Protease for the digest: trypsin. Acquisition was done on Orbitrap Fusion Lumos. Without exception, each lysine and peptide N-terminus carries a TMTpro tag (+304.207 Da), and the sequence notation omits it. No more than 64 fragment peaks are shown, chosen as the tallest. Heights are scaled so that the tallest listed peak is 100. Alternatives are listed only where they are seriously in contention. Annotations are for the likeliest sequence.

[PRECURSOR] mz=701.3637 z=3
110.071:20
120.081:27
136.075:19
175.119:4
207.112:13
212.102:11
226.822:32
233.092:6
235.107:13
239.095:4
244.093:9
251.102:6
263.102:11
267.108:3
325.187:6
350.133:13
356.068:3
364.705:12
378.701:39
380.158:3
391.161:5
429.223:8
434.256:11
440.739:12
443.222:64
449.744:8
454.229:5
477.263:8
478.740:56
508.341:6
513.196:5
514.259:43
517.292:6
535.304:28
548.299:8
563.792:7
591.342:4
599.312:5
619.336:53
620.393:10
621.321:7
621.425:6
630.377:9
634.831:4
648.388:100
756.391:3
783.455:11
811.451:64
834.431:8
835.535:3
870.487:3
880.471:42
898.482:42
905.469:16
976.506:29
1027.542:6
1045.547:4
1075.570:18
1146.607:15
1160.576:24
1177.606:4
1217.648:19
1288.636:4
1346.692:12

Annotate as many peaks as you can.
y1 +R = 175.119; y5 = 621.321; y7 +NV = 834.431; y8 +A = 905.469; y9 +A = 976.506; y10 +V = 1075.570; y11 +A = 1146.607; y12 +A = 1217.648; y13 +E = 1346.692; b2 +GD = 477.263; b3 +A = 548.299; b4 +A = 619.336; b5 +H = 756.391; b5²⁺ = 378.701; b6²⁺ +E = 443.222; b7²⁺ +A = 478.740; b8²⁺ +A = 514.259; b9²⁺ +V = 563.792; b10²⁺ +A = 599.312; b11²⁺ +A = 634.831; a4 = 591.342; internal-HE = 267.108; immonium H = 110.071

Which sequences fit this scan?
GDAAHEAAVAANVAMLMR 0.99